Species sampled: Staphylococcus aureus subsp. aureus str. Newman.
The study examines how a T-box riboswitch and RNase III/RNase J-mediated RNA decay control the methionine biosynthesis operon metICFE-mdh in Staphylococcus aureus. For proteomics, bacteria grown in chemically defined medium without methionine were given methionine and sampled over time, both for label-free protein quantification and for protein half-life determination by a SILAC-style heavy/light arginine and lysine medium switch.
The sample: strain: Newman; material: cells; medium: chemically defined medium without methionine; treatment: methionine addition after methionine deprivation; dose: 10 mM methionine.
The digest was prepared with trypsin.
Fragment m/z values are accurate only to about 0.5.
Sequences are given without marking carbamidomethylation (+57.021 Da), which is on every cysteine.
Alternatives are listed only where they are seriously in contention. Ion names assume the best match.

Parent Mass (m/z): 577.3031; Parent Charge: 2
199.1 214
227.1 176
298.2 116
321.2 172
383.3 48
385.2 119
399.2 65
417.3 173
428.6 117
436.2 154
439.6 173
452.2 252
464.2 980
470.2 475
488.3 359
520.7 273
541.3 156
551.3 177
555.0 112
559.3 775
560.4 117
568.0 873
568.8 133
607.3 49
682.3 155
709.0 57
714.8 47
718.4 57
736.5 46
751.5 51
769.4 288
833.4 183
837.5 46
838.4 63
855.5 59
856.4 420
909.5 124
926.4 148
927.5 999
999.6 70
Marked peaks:
mz,ion
199.1,a2
227.1,b2
298.2,b3
321.2,y2
385.2,b4
436.2,y3
464.2,y8++
520.7,y9++
551.3,y4
568.0,p-H2O++
682.3,y5
718.4,b7
751.5,y6-H2O
769.4,y6
833.4,b8
838.4,y7-H2O
856.4,y7
927.5,y8
999.6,b9
Match: LIASSMDDR(+10)K(+8)
Reliability: 0.99
Calculated mass: 1152.5928 Da
Explained intensity: 61%
Cleavages seen: 9 of 9
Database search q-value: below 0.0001
Measured neutral mass: 1152.592 Da
Order not shown by the fragments: none